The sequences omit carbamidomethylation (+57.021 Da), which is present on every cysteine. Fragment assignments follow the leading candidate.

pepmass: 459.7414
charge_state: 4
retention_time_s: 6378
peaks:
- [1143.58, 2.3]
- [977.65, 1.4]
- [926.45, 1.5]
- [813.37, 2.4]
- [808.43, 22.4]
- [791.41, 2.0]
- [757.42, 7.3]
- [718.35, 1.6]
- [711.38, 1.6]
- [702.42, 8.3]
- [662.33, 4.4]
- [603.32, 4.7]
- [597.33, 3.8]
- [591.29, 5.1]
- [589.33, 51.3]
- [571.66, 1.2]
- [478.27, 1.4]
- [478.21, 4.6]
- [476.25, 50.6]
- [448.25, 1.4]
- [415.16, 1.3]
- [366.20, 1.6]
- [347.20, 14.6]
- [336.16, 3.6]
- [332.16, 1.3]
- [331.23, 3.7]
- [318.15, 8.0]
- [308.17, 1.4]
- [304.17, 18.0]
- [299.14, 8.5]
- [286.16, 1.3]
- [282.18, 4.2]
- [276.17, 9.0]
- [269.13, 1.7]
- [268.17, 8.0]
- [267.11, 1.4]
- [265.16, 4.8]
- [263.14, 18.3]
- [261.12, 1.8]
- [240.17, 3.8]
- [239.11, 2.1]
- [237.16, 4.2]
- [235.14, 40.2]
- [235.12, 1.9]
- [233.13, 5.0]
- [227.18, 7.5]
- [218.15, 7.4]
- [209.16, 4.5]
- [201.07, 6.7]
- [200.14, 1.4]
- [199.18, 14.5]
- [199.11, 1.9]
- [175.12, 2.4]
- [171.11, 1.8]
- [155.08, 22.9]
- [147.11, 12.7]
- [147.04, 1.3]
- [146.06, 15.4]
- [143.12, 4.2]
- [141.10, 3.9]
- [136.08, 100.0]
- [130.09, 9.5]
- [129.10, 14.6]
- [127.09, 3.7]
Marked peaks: 147.11 [y1 +K], 218.15 [y2 +A], 331.23 [y3 +L], 597.33 [y5 +HE], 711.38 [y6 +N], 808.43 [y7 +P], 1143.58 [y10 +PTH], 263.14 [b2 +VY], 129.10 [y1-H2O], 130.09 [y1-NH3], 200.14 [y2-H2O], 791.41 [y7-NH3], 235.14 [a2], 268.17 [int(PGL)], 336.16 [int(PTH)], 478.21 [int(PNHE)], 591.29 [int(PNHEL)], 603.32 [int(PGLPTH)], 662.33 [int(PNHELA)], 136.08 [imm. Y]
Interpretation: VYYPGLPTHPNHELAK
How sure: 99%
Chemical formula: C86H126N22O23
Theoretical neutral mass: 1834.9366 Da
Error: -0.1 ppm
Source protein: Cystathionine gamma-synthase (metB, Q9ZMW7)
Protein positions: 272-287
Species: Helicobacter pylori
Neutral mass: 1834.936 Da

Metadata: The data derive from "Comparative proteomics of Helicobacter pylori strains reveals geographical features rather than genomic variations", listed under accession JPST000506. Peptides were produced with trypsin as the protease.